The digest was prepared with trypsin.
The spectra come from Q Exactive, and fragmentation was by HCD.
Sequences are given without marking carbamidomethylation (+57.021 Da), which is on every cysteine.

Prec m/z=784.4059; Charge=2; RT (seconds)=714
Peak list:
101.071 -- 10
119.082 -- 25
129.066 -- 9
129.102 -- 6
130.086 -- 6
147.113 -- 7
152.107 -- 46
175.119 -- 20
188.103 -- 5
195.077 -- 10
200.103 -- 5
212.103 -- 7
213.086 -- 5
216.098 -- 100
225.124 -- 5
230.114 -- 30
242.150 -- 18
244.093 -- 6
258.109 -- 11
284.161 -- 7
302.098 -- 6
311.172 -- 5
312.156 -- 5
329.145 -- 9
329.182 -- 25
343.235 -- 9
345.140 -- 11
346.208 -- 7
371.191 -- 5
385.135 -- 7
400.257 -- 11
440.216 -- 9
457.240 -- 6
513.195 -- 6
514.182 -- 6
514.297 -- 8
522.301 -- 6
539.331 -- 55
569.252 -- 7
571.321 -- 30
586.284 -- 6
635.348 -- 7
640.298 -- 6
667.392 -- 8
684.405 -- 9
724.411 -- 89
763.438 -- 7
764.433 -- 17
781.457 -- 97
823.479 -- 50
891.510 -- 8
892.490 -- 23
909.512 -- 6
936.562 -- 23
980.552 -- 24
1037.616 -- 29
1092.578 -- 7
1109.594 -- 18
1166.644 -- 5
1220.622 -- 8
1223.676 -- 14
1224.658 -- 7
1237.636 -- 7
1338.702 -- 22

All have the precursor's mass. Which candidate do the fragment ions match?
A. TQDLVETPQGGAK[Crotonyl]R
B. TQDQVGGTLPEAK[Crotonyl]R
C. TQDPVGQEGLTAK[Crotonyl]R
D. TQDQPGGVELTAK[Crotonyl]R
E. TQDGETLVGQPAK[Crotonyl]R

Chosen: E (TQDGETLVGQPAK[Crotonyl]R). Series b and y, matched ions: 5 for A, 7 for B, 5 for C, 5 for D and 12 for E.

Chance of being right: 90%
Peaks accounted for: [(101.07, "imm. Q"), (175.12, "y1"), (212.10, "b2-H2O"), (213.09, "b2-NH3"), (230.11, "b2"), (302.10, "internal-DGE"), (345.14, "b3"), (385.14, "b4-NH3"), (513.20, "b5-H2O"), (514.18, "b5-NH3"), (522.30, "y4-NH3"), (539.33, "y4"), (667.39, "y5"), (724.41, "y6"), (823.48, "y7"), (936.56, "y8"), (1037.62, "y9"), (1166.64, "y10"), (1223.68, "y11"), (1338.70, "y12")]